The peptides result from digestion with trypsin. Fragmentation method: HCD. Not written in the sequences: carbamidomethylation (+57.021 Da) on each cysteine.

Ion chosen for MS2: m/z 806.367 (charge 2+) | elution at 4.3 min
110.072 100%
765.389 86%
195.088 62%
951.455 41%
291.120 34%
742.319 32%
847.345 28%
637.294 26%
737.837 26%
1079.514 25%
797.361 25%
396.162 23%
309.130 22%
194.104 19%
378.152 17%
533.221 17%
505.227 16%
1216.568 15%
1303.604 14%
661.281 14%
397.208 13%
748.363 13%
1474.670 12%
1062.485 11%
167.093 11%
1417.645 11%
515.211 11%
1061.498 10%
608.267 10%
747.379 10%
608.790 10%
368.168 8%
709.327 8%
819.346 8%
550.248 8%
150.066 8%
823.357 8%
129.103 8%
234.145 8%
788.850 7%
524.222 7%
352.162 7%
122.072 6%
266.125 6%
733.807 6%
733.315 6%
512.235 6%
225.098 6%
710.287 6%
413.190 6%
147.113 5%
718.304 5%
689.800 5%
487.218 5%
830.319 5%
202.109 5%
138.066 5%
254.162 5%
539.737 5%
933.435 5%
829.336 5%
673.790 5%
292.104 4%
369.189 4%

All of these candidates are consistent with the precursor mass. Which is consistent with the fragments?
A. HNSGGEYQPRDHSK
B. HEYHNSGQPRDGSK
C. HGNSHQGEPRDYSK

C, HGNSHQGEPRDYSK. Counting the matched b and y ions gives 10 for A, 7 for B and 24 for C.

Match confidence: 0.99
Fragment assignments: imm. H (110.072), y1-H2O+ (129.103), y1+ (147.113), a2+ (167.093), b2+ (195.088), internal-SH (225.098), y2+ (234.145), internal-PR (254.162), internal-HQ (266.125), b3-H2O+ (291.120), b3-NH3+ (292.104), b3+ (309.130), a4+ (368.168), internal-PRD (369.189), b4-H2O+ (378.152), b4+ (396.162), y3+ (397.208), a5+ (505.227), y4+ (512.235), b5-H2O+ (515.211), b5+ (533.221), b11++ (608.267), y10++ (608.790), b6+ (661.281), b12++ (689.800), y12++ (709.327), b7+ (718.304), b13++ (733.315), y13++ (737.837), y6-H2O+ (747.379), y6-NH3+ (748.363), y6+ (765.389), p-H2O++ (797.361), a8+ (819.346), b8-H2O+ (829.336), b8-NH3+ (830.319), b8+ (847.345), y8-H2O+ (933.435), y8+ (951.455), y9-H2O+ (1061.498), y9-NH3+ (1062.485), y9+ (1079.514), y10+ (1216.568), y11+ (1303.604), y12+ (1417.645), y13+ (1474.670)